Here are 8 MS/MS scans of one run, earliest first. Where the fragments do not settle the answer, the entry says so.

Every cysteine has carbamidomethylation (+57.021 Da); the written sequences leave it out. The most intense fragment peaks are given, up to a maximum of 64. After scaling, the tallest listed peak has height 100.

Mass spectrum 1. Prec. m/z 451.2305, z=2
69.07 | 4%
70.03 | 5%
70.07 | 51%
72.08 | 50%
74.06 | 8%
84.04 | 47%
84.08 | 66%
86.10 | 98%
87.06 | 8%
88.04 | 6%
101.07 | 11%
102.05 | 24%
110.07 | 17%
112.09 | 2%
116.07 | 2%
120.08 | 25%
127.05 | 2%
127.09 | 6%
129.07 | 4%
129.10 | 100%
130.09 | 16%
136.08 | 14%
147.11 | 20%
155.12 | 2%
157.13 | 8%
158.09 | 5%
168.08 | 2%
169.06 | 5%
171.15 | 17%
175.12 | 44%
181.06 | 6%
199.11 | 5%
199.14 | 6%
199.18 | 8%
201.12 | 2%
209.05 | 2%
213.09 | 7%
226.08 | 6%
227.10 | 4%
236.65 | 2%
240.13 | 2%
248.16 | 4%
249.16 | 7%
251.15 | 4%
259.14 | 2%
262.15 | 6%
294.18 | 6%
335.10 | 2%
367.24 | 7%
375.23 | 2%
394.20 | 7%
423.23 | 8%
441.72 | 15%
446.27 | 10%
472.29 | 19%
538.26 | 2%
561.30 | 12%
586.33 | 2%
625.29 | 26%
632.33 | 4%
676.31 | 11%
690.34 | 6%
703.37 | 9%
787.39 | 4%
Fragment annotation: y1 +R 175.12; y2 +S 262.15; y3 +L 375.23; y4 +P 472.29; y4²⁺ 236.65; y5 +N 586.33; b2-H2O 168.08; b2-NH3 169.06; a1 101.07; a2 158.09; parent-H2O²⁺ 441.72; P immonium 70.07; E-H2O immonium 84.04; L/I immonium 86.10; N immonium 87.06; E immonium 102.05; R-NH3 immonium 112.09
Assignment: QGENPLSR isolated at M+1, more likely than not, 80%

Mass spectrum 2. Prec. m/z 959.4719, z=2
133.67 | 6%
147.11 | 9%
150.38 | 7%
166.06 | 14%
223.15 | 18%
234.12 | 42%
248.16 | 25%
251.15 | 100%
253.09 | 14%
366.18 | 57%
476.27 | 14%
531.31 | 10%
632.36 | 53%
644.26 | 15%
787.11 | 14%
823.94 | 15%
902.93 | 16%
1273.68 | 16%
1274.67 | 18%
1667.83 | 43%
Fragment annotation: y1 +K 147.11; y2 +T 248.16; y4 +EV 476.27; y6 +GV 632.36; y12 1273.68; b2 +LH 251.15; b3 +D 366.18; b5 +YD 644.26; a2 223.15; HD internal 253.09
Assignment: LHDYDGNNKLDGVEVTK isolated at M+1, highly likely, 85%

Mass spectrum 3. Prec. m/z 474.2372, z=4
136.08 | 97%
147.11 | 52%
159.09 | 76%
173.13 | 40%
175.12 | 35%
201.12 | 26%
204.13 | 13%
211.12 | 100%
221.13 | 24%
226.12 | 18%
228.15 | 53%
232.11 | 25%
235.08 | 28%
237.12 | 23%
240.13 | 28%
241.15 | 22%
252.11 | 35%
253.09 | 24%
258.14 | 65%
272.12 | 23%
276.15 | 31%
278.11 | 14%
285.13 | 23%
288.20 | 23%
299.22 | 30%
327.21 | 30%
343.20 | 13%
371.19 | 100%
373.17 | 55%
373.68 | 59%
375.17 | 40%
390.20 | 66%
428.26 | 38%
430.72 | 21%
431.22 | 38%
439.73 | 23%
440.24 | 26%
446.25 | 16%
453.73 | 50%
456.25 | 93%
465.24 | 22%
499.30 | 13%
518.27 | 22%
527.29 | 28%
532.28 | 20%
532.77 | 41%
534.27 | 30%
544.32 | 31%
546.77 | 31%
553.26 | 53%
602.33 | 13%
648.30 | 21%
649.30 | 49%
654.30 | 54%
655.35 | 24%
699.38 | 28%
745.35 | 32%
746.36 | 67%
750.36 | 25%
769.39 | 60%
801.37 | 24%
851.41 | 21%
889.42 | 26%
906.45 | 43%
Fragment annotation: y1 +K 147.11; y2 +E 276.15; y3 +N 390.20; y4 +Y 553.26; y5 +T 654.30; y6 +F 801.37; b2 +AR 228.15; b3 +V 327.21; b4 +E 456.25; b5 +A 527.29; b6 +Q 655.35; b7 +N 769.39; b8 +H 906.45; b8²⁺ 453.73; b9²⁺ +W 546.77; y2-H2O 258.14; y3-NH3 373.17; b2-NH3 211.12; b8-NH3 889.42; a3 299.22; a4 428.26; a5 499.30; NH internal 252.11; YN internal 278.11; Y immonium 136.08; W immonium 159.09
Assignment: ARVEAQNHWFTYNEK isolated at M+1, highly likely, 90%

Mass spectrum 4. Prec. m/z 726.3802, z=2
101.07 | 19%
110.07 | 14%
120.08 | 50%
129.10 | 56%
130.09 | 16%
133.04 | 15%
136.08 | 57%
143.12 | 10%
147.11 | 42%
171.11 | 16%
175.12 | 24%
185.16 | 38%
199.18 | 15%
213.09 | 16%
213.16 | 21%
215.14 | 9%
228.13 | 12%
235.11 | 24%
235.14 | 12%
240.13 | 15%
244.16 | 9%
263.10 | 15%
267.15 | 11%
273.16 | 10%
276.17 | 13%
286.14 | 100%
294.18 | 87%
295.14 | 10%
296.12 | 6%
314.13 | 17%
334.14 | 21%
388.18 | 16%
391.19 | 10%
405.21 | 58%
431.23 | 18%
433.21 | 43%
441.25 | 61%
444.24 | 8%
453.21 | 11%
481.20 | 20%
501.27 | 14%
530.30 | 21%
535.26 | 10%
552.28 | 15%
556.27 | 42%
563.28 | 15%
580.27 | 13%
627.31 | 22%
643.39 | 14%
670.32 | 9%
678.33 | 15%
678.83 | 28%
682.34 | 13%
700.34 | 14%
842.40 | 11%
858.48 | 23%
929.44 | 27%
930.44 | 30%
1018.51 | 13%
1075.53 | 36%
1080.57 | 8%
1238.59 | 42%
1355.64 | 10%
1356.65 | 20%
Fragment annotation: y1 +R 175.12; y4 +NAA 431.23; y5 +V 530.30; y6 +L 643.39; y8 +SQ 858.48; y9 +C 1018.51; y10 +G 1075.53; y11 +Y 1238.59; b2 +IV 213.16; a2 185.16; Q immonium 101.07; C(cam) immonium 133.04; Y immonium 136.08
Assignment: IVYGCSQLVNAAR isolated at M+1, almost certain, 99%

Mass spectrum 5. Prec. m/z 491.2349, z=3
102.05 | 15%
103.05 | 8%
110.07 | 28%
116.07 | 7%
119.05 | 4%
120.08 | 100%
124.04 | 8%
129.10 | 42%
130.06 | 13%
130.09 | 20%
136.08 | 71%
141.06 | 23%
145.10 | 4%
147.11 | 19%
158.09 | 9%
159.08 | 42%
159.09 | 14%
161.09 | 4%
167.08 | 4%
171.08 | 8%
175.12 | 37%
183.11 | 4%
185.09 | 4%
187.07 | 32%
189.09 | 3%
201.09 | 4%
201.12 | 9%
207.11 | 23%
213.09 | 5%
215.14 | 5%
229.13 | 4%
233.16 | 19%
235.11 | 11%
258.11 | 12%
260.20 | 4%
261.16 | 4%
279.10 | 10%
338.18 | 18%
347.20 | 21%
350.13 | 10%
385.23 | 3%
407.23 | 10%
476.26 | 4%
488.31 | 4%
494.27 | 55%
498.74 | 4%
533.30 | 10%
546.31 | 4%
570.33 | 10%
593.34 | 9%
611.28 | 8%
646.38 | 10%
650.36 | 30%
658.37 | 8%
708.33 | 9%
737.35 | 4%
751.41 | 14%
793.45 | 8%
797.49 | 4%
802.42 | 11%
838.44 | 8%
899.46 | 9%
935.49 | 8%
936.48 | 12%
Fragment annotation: y1 +R 175.12; y3 +TA 347.20; y4 +F 494.27; y5 +V 593.34; y6 +G 650.36; y7 +T 751.41; y8 +S 838.44; y9 +P 935.49; b2 +GE 187.07; b3 +A 258.11; y1-NH3 158.09; y2-NH3 229.13; y4-H2O 476.26; a2 159.08; ST-CO internal 161.09; PS-H2O internal 167.08; ST-H2O internal 171.08; PS internal 185.09; ST internal 189.09; EA internal 201.09; AY-CO internal 207.11; DP internal 213.09; AY internal 235.11; YD internal 279.10; AYD internal 350.13; E immonium 102.05; F immonium 120.08; Y immonium 136.08; y9 M+1 936.48
Assignment: GEAYDPSTGVFTAR isolated at M+1, almost certain, 99%

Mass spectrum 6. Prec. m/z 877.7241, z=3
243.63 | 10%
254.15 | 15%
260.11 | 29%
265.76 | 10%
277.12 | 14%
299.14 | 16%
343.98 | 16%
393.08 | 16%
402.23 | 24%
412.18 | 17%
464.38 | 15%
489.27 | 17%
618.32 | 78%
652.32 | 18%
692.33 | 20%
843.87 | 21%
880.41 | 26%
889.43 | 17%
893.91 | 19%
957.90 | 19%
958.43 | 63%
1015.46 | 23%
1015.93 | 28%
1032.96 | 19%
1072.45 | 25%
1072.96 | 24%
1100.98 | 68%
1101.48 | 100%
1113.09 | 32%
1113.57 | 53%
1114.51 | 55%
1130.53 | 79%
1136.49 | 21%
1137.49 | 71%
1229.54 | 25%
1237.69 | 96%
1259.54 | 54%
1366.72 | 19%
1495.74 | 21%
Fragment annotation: y5 618.32; y7 +FD 880.41; y9 +AY 1114.51; y10 +D 1229.54; y14²⁺ 843.87; y18²⁺ 1072.45; y19²⁺ +G 1100.98; y20²⁺ +A 1136.49; b3-H2O 254.15; y19²⁺ M+1 1101.48
Assignment: LGTSAGNDEVGERDDAYFDNELSR isolated at M+1, highly likely, 90%

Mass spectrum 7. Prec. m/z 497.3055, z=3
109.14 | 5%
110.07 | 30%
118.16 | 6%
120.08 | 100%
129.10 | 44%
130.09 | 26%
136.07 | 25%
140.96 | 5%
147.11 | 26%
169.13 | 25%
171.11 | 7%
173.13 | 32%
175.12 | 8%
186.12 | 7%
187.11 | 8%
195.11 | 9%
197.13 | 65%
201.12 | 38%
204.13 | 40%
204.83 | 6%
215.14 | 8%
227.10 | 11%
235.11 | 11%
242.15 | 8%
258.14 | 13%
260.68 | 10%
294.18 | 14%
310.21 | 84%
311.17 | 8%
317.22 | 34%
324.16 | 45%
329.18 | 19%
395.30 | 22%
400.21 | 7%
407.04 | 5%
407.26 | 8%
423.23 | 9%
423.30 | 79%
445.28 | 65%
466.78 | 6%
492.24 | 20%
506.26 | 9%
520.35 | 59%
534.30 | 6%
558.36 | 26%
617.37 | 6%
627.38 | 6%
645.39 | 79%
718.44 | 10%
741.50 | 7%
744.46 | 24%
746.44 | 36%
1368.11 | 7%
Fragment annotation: y1 +K 147.11; y2 +G 204.13; y3 +L 317.22; y5 +GA 445.28; y6 +I 558.36; y7 +S 645.39; y8 +V 744.46; y11²⁺ +PPE 534.30; b2 +PV 197.13; b3 +I 310.21; b4 +L 423.30; b5 +P 520.35; b7 +PE 746.44; y1-H2O 129.10; y1-NH3 130.09; y2-H2O 186.12; y2-NH3 187.11; y7-H2O 627.38; a2 169.13; a4 395.30; a7 718.44; IG internal 171.11; SI-CO internal 173.13; PP internal 195.11; SI internal 201.12; PE internal 227.10; IGA internal 242.15; SIG internal 258.14; PPE internal 324.16; SIGA internal 329.18
Assignment: PVILPPEVSIGALGK, almost certain, 99%

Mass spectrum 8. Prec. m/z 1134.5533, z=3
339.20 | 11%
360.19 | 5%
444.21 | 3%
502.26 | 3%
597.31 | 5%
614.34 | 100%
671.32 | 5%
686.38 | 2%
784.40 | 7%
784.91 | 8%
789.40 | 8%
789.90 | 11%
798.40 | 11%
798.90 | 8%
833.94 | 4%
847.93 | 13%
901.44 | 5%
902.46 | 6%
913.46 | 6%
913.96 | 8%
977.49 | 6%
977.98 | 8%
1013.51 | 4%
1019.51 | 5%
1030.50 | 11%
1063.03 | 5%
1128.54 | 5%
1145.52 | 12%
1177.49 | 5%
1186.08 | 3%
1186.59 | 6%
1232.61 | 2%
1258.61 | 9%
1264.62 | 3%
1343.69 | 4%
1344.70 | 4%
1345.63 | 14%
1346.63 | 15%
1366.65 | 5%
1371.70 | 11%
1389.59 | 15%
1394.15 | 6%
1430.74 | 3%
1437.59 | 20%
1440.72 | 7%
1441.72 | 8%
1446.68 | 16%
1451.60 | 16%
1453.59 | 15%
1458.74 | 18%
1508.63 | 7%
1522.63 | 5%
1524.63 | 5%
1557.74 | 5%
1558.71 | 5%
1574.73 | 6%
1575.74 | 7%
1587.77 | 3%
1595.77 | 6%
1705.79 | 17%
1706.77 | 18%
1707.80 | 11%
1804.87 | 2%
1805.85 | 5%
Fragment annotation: y5 614.34; y8 +ATD 901.44; y9 +E 1030.50; y10 +D 1145.52; y12 +SL 1345.63; y13 +T 1446.68; y14 +Q 1574.73; y15 +M 1705.79; y16 +V 1804.87; y22²⁺ 1264.62; b4 444.21; b11 1258.61; b12 +I 1371.70; b13 +S 1458.74; b14 +H 1595.77; b14²⁺ 798.40; b15²⁺ +V 847.93; b16²⁺ +M 913.46; b17²⁺ +Q 977.49; y5-NH3 597.31; y14-NH3 1557.74; b13-H2O 1440.72; b13-NH3 1441.72; b14-H2O²⁺ 789.40; b14-NH3²⁺ 789.90; b18-NH3²⁺ 1019.51; b19-NH3²⁺ 1063.03; a13 1430.74; b16²⁺ M+1 913.96; b17²⁺ M+1 977.98; y12 M+1 1346.63; y14 M+1 1575.74
Assignment: NLSEILSDRETISHVMQTSLDEATDPWGVR isolated at M+2, about even, 60%; or NLSEILSDRETISHVMQ(+0.98)TSLDEATDPWGVR isolated at M+1, less likely, 30%

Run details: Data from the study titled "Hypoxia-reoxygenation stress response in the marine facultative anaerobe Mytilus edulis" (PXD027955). Taxonomy: Mytilus edulis. Experimental condition: material: digestive gland mitochondria; extract: phosphoprotein enrichment; treatment: hypoxia-reoxygenation (10 min anoxia, 15 min reoxygenation). The peptides result from digestion with trypsin. Run on Q Exactive.